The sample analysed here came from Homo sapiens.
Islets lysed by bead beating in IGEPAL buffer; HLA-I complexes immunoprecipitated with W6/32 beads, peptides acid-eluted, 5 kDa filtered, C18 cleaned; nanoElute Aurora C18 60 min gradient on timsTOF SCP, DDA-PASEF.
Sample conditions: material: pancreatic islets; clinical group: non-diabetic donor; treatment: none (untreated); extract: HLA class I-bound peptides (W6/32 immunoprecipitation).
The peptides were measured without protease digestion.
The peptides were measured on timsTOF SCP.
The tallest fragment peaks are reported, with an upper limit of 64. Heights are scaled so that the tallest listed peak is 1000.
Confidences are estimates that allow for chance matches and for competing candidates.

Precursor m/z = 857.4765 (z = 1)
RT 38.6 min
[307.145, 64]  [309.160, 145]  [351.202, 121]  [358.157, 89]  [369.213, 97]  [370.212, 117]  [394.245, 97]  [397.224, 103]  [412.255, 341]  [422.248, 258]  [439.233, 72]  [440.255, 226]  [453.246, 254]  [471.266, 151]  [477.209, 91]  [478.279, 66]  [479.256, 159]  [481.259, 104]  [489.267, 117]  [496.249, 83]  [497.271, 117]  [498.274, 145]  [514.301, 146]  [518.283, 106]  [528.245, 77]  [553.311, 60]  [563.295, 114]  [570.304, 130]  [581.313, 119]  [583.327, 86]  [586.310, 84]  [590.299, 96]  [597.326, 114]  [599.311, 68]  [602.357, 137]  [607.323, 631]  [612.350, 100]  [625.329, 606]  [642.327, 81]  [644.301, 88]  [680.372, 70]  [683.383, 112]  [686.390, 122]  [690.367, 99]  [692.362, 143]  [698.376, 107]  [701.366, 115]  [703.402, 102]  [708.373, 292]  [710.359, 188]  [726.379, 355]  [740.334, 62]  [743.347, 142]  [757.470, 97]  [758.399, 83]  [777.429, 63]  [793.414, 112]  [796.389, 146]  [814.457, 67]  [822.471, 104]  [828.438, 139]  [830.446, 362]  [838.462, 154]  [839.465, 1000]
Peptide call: GPTLAGQTL, 0.99
Theoretical neutral mass: 856.4654 Da
Mass error: +4.4 ppm
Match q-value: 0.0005
Protein match: Protein mono-ADP-ribosyltransferase PARP10 (PARP10, Q53GL7)
Residues: 805-813
Protein's organism: Homo sapiens
Precursor neutral mass: 856.469 Da
Peak labels: 839.465 is p-H2O, 607.323 is b7-H2O, 625.329 is b7, 726.379 is b8, 412.255 is a5, 708.373 is b8-H2O, 422.248 is b5-H2O, 440.255 is b5, 479.256 is b6-H2O, 471.266 is y5-H2O, 602.357 is y6, 351.202 is b4-H2O, 489.267 is y5, 370.212 is LAGQ internal, 497.271 is b6, 698.376 is a8, 703.402 is y7, 369.213 is b4